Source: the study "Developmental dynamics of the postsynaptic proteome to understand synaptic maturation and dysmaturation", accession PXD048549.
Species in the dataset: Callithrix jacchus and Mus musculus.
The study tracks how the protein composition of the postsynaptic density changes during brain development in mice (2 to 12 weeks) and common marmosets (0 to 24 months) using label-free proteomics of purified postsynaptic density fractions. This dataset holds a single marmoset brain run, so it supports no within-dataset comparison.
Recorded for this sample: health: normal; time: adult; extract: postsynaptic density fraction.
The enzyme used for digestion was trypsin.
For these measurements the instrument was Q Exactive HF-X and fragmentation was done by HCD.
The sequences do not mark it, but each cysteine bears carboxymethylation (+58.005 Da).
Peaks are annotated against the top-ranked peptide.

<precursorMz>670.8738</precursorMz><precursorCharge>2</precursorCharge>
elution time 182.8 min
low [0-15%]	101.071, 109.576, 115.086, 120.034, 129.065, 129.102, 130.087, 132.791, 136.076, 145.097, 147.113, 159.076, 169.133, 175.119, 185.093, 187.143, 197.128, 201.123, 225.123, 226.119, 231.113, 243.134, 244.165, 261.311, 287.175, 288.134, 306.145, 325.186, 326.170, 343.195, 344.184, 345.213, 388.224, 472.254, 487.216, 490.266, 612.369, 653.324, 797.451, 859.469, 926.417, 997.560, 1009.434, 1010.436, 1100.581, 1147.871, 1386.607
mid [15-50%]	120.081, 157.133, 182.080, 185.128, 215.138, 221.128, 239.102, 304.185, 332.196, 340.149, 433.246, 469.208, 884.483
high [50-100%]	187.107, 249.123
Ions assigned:
147.113 → y_1 +K
244.165 → y_2 +P
345.213 → y_3 +T
612.369 → y_6 +PGI
797.451 → y_8 +AN
884.483 → y_9 +S
997.560 → y_10 +L
243.134 → b_2 +EL
344.184 → b_3 +T
129.102 → y_1-H2O
130.087 → y_1-NH3
225.123 → b_2-H2O
326.170 → b_3-H2O
215.138 → a_2
Proposed peptide: ELTLSANPGITPK (0.90)
PTMs: none
Elemental formula: C59H101N15O20
Share of listed intensity explained: 16%
Neutral mass: 1339.733 Da
Order not fixed by the main ion series: E1-L2, A6-N7, P8-I10